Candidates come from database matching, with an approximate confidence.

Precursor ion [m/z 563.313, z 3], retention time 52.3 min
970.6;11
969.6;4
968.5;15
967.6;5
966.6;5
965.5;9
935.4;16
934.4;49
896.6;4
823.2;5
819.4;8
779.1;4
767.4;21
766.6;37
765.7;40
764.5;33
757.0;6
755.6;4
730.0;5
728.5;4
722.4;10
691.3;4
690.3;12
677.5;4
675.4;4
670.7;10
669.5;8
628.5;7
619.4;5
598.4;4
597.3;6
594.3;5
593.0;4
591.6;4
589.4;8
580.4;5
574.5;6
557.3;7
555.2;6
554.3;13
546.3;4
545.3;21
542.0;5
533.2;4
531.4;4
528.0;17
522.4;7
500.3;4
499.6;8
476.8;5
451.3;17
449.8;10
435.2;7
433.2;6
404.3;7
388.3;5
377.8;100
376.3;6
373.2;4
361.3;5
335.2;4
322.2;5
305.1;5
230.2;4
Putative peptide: (+304.21)-QQEEDFRK(+304.21)
How sure: 0.95
Formula: C61[13C]14H120N16[15N]4O23; Explained intensity: 32%; Bond coverage: 5 of 7; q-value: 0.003; Protein: Hyaluronan mediated motility receptor (HMMR, O75330); Position in protein: 546-553; Protein's organism: Homo sapiens; Order not shown by the fragments: Q2-E3, F6-R7
Peak annotations:
mz,ion
451.3,y1
377.8,y3(2+)
435.2,y4(2+)
628.5,y7(2+)
690.3,b3
819.4,b4
934.4,b5
691.3,b3+i
935.4,b5+i

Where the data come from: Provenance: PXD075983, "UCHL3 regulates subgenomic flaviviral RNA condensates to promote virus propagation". Sample organism: Homo sapiens. Proteolysis: trypsin. Fragmentation was carried out by CID, with Q Exactive HF as the instrument. The fragment scans are low resolution (about ±0.5 m/z).